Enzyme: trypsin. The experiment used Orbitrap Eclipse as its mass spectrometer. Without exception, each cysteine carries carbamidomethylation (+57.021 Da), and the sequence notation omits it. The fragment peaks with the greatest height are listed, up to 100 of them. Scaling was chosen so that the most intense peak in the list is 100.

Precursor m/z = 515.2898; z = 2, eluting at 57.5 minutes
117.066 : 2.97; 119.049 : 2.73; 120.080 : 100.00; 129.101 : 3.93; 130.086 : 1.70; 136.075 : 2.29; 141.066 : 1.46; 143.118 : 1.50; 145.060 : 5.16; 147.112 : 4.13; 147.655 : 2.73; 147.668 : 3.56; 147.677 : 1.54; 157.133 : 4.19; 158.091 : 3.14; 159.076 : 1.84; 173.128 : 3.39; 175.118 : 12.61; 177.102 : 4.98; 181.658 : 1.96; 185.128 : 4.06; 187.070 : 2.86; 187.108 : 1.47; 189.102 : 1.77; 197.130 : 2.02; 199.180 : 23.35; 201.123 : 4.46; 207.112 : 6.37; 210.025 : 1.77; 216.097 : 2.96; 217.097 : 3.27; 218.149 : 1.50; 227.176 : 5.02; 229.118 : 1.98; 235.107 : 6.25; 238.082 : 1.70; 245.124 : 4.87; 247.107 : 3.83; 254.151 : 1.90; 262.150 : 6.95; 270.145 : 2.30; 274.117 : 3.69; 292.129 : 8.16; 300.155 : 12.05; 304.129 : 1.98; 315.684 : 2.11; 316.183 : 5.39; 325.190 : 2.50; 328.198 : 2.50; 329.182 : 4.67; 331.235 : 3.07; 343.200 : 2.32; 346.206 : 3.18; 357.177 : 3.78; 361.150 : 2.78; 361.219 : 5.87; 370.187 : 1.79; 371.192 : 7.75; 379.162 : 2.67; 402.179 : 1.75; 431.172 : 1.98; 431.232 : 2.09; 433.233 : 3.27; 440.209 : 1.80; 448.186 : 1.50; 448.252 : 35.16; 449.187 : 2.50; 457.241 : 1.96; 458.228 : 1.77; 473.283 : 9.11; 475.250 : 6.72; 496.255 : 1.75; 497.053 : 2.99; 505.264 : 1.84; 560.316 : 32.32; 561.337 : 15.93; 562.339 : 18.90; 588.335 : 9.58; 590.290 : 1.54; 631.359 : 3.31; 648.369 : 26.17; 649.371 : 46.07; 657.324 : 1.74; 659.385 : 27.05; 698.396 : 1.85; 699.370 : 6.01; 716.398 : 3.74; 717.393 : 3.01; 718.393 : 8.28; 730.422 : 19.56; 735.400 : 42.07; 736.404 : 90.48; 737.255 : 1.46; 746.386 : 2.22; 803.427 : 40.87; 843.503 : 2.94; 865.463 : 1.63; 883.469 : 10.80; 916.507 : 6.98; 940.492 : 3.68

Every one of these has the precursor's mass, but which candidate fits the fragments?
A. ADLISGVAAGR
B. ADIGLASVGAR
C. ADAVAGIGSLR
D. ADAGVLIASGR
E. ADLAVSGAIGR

Chosen: E (ADLAVSGAIGR). b and y ions matched to peaks: 6 for A, 7 for B, 4 for C, 3 for D and 9 for E.

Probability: 0.99
Identified fragments: y6 (560.316) | y7 (659.385) | y8 (730.422) | y1 (175.118) | b3 (300.155) | y5 (473.283) | b4 (371.192) | y1-NH3 (158.091) | y9 (843.503) | b2 (187.070) | y3-NH3 (328.198) | a4 (343.200) | a2 (159.076)